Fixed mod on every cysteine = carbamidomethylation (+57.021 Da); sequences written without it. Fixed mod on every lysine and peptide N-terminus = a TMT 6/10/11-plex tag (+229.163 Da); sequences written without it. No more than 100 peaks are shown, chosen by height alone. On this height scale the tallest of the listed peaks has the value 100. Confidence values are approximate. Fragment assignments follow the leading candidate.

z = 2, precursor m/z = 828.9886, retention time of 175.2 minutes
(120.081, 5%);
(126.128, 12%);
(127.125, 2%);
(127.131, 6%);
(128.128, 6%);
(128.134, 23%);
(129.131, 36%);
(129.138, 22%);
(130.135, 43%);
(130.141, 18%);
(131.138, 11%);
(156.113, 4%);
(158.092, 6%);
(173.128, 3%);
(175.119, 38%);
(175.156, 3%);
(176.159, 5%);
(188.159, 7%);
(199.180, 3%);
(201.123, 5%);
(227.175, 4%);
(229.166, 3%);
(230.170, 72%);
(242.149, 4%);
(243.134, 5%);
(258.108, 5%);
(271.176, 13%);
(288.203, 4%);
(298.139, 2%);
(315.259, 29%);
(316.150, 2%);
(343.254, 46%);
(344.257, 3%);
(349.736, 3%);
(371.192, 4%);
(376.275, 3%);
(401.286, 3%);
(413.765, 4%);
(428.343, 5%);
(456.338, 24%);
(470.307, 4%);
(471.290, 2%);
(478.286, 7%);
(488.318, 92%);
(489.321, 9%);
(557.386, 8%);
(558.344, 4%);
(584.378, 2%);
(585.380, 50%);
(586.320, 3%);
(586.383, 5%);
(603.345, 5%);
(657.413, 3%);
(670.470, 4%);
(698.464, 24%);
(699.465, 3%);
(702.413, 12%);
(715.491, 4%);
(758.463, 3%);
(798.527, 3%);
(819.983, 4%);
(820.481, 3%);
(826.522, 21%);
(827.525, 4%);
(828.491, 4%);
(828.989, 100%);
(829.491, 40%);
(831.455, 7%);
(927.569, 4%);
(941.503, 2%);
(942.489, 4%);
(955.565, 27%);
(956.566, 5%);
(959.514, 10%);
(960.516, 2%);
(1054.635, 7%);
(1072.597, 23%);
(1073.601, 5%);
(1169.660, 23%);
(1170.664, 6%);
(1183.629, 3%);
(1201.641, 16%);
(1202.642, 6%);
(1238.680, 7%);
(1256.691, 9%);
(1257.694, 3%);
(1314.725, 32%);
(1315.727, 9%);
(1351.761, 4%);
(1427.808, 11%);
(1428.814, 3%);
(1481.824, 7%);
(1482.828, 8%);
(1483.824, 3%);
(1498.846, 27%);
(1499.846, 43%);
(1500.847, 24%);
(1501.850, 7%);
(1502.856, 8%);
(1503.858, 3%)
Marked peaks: [(175.119, "y(1) +R"), (288.203, "y(2) +L"), (401.286, "y(3) +L"), (488.318, "y(4) +S"), (603.345, "y(5) +D"), (702.413, "y(6) +V"), (831.455, "y(7) +E"), (959.514, "y(8) +Q"), (1072.597, "y(9) +L"), (1201.641, "y(10) +E"), (1314.725, "y(11) +L"), (343.254, "b(1) +L"), (456.338, "b(2) +L"), (585.380, "b(3) +E"), (698.464, "b(4) +L"), (826.522, "b(5) +Q"), (955.565, "b(6) +E"), (1054.635, "b(7) +V"), (1169.660, "b(8) +D"), (1256.691, "b(9) +S"), (158.092, "y(1)-NH3"), (271.176, "y(2)-NH3"), (470.307, "y(4)-H2O"), (471.290, "y(4)-NH3"), (586.320, "y(5)-NH3"), (941.503, "y(8)-H2O"), (942.489, "y(8)-NH3"), (1183.629, "y(10)-H2O"), (1238.680, "b(9)-H2O"), (1351.761, "b(10)-H2O"), (315.259, "a(1)"), (428.343, "a(2)"), (557.386, "a(3)"), (670.470, "a(4)"), (798.527, "a(5)"), (927.569, "a(6)"), (819.983, "parent-H2O++"), (828.989, "parent++"), (173.128, "int(SL-CO)"), (199.180, "int(LL-CO)"), (201.123, "int(SL)"), (227.175, "int(LL)"), (242.149, "int(LQ)"), (243.134, "int(LE)"), (258.108, "int(QE)"), (298.139, "int(DSL-H2O)"), (316.150, "int(DSL)"), (371.192, "int(ELQ)"), (230.170, "cleaved tag"), (126.128, "reporter"), (127.125, "reporter"), (127.131, "reporter"), (128.128, "reporter"), (128.134, "reporter"), (129.131, "reporter"), (129.138, "reporter"), (130.135, "reporter"), (130.141, "reporter"), (131.138, "reporter"), (344.257, "b(1) isotope"), (489.321, "y(4) isotope"), (586.383, "b(3) isotope"), (699.465, "b(4) isotope"), (820.481, "parent-H2O++ isotope"), (827.525, "b(5) isotope"), (829.491, "parent++ isotope"), (956.566, "b(6) isotope"), (960.516, "y(8) isotope"), (1073.601, "y(9) isotope"), (1170.664, "b(8) isotope"), (1202.642, "y(10) isotope"), (1257.694, "b(9) isotope"), (1315.727, "y(11) isotope")]
Leading candidate: LLELQEVDSLLR
Chance of being right: 0.99
Could also be: none close
Modified residues: only the fixed ones
Formula: C71[13C]4H130N17[15N]O23
Matched intensity: 84%
Bonds covered: 11 of 11
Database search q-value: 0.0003
From protein: Integrin beta-4 (ITGB4, P16144)
Observed mass: 1655.963 Da

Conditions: Source organism: Homo sapiens. Sample conditions: material: lung tissue; clinical group: never-smoker lung adenocarcinoma without EGFR or ALK alteration; extract: tryptic peptides, high-pH reversed-phase fraction, global proteome; fraction: 23. Digestion enzyme: trypsin. Setup: Q Exactive, HCD.